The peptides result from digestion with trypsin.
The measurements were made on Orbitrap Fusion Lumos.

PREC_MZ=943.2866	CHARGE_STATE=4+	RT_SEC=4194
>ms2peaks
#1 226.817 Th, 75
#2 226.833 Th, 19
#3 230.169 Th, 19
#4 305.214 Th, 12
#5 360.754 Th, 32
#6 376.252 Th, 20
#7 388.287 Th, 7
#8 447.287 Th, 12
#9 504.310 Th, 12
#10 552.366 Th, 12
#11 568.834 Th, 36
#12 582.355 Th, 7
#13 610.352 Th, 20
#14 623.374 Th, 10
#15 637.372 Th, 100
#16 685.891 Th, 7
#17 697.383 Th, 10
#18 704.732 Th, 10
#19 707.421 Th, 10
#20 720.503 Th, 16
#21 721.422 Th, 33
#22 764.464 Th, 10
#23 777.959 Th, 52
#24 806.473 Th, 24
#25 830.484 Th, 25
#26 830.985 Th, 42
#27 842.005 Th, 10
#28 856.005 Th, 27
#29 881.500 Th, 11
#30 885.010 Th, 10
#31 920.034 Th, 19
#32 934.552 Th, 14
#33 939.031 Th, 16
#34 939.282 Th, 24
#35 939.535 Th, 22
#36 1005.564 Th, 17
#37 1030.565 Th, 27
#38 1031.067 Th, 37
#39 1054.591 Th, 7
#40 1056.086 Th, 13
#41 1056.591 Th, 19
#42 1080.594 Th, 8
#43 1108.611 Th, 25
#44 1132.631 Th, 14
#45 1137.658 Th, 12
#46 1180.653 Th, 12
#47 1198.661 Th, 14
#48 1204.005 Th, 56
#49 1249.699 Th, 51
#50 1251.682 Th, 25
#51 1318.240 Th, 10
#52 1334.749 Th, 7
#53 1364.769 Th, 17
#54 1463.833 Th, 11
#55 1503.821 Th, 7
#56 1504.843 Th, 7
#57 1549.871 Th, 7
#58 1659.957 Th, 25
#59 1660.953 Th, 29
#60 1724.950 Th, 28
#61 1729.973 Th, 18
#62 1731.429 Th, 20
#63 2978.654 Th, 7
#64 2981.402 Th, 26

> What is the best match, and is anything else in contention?
(tmtpro)-AAYSSGK(tmtpro)PAIGVGAGNTPVVIDETADIK(tmtpro)R
Probability correct: 0.99

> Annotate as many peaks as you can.
305.21 (whole tag), 360.75 (y3^2+), 376.25 (b1), 447.29 (b2), 504.31 (y6^2+), 568.83 (y7^2+), 582.36 (a3), 610.35 (b3), 637.37 (b7^2+), 685.89 (b8^2+), 697.38 (b4), 720.50 (y3), 721.42 (b9^2+), 777.96 (b10^2+), 806.47 (b11^2+), 830.48 (y12^2+), 830.99 (y12^2+ iso1), 856.01 (b12^2+), 920.03 (b14^2+), 939.03 (precursor-NH3^4+), 939.28 (precursor-NH3^4+ iso1), 939.54 (b15-H2O^2+), 1005.56 (b16^2+), 1030.57 (y17^2+), 1031.07 (y17^2+ iso1), 1056.09 (b17^2+), 1056.59 (b17^2+ iso1), 1108.61 (y19^2+), 1251.68 (y8), 1364.77 (y9), 1463.83 (y10), 1659.96 (y12), 1660.95 (y12 iso1)

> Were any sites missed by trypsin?
1, C-terminal to K28.

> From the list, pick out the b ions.
b1, b2, b3, b4, b7, b8, b9, b10, b11, b12, b14, b16 and b17.